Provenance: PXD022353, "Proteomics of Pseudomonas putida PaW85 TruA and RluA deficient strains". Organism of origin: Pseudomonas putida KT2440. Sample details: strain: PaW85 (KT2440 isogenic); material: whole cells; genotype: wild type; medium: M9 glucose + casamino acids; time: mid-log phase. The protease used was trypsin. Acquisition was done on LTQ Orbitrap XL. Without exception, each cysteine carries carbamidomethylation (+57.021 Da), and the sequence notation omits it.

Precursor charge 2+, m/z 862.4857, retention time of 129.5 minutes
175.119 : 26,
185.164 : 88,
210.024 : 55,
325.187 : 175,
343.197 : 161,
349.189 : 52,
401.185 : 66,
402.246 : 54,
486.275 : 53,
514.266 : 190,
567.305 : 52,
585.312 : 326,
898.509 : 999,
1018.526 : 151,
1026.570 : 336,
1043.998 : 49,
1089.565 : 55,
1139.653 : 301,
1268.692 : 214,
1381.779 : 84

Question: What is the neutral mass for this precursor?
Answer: (m/z − 1.00728) × 2 = 1722.957 Da.

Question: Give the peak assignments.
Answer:
- y8, 898.509
- y9, 1026.570
- y10, 1139.653
- y11, 1268.692
- b3-H2O, 325.187
- b3, 343.197
- y12, 1381.779
- y3, 402.246
- y1, 175.119

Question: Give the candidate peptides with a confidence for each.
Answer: LTQLELQPTQAVVQR - 0.99

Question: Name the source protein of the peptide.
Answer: Choline transporter (betT-I, Q88CW9), residues 534 to 548.

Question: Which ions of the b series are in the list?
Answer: b3.